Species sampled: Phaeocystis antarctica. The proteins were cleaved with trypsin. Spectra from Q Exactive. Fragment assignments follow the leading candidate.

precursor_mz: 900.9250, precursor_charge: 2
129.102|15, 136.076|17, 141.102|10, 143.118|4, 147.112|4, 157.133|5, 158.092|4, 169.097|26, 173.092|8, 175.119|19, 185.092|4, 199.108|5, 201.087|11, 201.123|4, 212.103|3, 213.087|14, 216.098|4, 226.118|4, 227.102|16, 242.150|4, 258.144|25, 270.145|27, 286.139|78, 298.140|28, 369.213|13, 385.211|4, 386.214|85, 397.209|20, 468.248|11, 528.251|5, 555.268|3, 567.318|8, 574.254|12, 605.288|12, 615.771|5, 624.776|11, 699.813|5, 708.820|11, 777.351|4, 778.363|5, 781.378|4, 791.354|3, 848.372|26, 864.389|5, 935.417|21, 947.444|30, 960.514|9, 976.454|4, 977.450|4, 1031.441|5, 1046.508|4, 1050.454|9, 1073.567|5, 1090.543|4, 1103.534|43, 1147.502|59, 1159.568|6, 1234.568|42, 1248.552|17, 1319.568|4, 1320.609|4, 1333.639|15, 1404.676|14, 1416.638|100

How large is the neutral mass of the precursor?
1799.835 Da, found by subtracting 1.00728 from the m/z and multiplying the difference by 2.

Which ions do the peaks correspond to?
int. PA-CO 141.102; y1-NH3 158.092; int. PA 169.097; int. AT 173.092; y1 175.119; int. PD-CO 185.092; int. TP 199.108; int. PN 212.103; int. PD 213.087; a3 258.144; int. PAT 270.145; b3 286.139; int. VPAT 369.213; b4 385.211; y3 386.214; y10^2 574.254; y11-H2O^2 615.771; y11^2 624.776; y13-H2O^2 699.813; y13^2 708.820; y6 777.351; y7 864.389; y8 935.417; y9 1050.454; y10 1147.502; y11 1248.552; y13 1416.638

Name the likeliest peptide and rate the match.
1. DGLVPATPDASEFDPNR [0.99]

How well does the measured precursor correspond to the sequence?
Error in ppm: +1.6 (calculated m/z 900.9236).

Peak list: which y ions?
y1, y3, y6, y7, y8, y9, y10, y11 and y13.